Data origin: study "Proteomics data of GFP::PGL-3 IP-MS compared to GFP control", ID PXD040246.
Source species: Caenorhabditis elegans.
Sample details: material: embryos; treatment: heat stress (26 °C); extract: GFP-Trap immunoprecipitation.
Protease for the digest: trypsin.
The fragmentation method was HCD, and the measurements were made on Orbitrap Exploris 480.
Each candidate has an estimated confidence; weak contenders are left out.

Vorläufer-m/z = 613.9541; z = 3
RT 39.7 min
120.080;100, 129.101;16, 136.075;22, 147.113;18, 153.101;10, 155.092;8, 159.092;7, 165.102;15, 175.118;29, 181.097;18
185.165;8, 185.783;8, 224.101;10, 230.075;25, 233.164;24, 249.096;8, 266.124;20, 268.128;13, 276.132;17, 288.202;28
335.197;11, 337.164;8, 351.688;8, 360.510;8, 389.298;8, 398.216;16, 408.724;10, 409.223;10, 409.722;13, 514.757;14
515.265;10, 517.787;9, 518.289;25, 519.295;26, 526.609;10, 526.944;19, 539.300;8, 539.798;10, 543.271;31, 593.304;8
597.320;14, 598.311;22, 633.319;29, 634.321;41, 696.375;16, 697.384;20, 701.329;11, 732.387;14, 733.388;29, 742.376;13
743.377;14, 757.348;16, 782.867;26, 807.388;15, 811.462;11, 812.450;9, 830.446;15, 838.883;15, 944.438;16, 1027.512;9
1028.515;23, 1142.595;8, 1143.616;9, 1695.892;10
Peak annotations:
120.080: imm. F
136.075: imm. Y
175.118: y1
276.132: b2
288.202: y2
593.304: y9(2+)
701.329: y11(2+)
782.867: y12(2+)
807.388: y6
944.438: y7
Proposed peptide: FQYSELQHC[+57.0215]EVMLR
Probability correct: 0.99
Precursor mass error: -2.1 ppm | Matched intensity: 25% | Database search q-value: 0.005 | Protein match: Anaphase-promoting complex subunit 2 (apc-2, P34514) | Position in protein: 449-462